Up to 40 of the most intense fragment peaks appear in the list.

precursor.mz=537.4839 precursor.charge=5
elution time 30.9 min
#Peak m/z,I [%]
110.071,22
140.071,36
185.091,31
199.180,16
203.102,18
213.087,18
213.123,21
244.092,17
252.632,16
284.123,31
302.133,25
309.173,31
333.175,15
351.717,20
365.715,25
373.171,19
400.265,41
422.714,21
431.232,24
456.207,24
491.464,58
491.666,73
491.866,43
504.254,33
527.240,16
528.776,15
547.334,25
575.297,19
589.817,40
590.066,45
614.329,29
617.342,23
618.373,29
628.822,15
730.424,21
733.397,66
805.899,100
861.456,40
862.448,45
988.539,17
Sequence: ETPPTAHLILPEQHMSLAQQKADK, probability 60%
Explained peaks: [(110.071, "H immonium"), (203.102, "a2"), (213.087, "b2-H2O"), (333.175, "y3"), (491.464, "y22^5"), (491.666, "y22^5 13C"), (491.866, "y22^5 13C2"), (504.254, "int(PPTAH)"), (575.297, "y15+++"), (617.342, "int(PPTAHL)"), (628.822, "y11++"), (805.899, "y14++"), (862.448, "y15++"), (988.539, "y9")]

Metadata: Recorded for this sample: run type: standard; material: synthetic tryptic peptide pool. Data were collected with HCD fragmentation on Orbitrap Fusion ETD. No biological sample was used; the peptides were synthesised.